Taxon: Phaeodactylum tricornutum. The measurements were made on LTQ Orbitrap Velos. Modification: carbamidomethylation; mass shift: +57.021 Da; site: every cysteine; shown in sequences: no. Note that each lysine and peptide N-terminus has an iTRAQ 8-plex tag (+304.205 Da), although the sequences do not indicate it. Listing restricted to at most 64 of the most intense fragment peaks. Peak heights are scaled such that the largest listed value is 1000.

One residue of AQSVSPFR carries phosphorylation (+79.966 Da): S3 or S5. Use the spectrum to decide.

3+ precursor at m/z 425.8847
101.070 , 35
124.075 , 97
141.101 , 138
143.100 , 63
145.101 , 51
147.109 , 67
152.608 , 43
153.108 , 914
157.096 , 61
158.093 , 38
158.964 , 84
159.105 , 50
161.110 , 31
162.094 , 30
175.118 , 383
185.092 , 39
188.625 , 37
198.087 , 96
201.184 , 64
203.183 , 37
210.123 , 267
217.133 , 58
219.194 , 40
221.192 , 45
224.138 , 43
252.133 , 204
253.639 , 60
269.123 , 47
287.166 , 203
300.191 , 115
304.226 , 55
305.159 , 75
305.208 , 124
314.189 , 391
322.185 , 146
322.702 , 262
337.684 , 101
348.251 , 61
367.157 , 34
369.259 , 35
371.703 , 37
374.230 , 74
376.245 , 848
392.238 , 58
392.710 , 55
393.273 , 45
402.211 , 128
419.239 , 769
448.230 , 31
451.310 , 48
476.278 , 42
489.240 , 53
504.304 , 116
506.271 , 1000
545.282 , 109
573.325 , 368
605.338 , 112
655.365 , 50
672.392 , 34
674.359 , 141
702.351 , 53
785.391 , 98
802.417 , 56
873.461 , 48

The position is S3, as in AQS[Phospho]VSPFR. S3, not S5, is consistent with y(4)^2+ at 253.639, y(4) at 506.271 and y(5) at 605.338.

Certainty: 0.99
Peak identities: imm(Q) 101.070; internal-SP-CO 157.096; y(1)-NH3 158.093; y(1) 175.118; internal-SP 185.092; y(3)^2+ 210.123; y(4)^2+ 253.639; y(2)-NH3 305.159; tag ion 305.208; y(2) 322.185; y(6)-H3PO4^2+ 337.684; a(1) 348.251; b(1) 376.245; y(3)-NH3 402.211; y(3) 419.239; y(4)-NH3 489.240; b(2) 504.304; y(4) 506.271; b(3)-H3PO4 573.325; y(5) 605.338; b(4)-H3PO4 672.392; y(6)-H3PO4 674.359; y(7)-H3PO4 802.417